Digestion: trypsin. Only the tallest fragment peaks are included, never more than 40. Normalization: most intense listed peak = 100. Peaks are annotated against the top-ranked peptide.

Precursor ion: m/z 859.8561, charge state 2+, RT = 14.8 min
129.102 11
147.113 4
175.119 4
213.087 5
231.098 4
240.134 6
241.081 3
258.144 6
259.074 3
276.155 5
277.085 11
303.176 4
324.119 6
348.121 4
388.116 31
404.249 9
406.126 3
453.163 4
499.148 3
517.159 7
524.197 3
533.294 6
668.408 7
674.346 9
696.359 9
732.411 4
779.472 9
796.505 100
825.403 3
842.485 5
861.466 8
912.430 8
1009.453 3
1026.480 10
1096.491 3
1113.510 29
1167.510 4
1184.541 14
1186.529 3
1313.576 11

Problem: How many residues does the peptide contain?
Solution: The peptide has 14 residues.

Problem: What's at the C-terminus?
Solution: The residue is lysine (K).

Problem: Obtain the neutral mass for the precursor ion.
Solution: (m/z − 1.00728) × 2 = 1717.698 Da.

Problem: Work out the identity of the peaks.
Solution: 129.10 -> y1-H2O | 147.11 -> y1 | 231.10 -> a2 | 241.08 -> b2-H2O | 258.14 -> y2-H2O | 259.07 -> int. EM[Oxidation]-H2O | 276.16 -> y2 | 277.09 -> int. EM[Oxidation] | 348.12 -> int. M[Oxidation]EA | 388.12 -> b3-H2O | 404.25 -> y3 | 406.13 -> b3 | 517.16 -> b4-H2O | 533.29 -> y4 | 696.36 -> y5 | 825.40 -> y6 | 912.43 -> y7 | 1009.45 -> y8-NH3 | 1026.48 -> y8 | 1096.49 -> y9-NH3 | 1113.51 -> y9 | 1167.51 -> y10-NH3 | 1184.54 -> y10 | 1313.58 -> y11

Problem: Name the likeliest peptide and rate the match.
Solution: EEM[Oxidation]EASNSEYEKEK
Match confidence: 0.99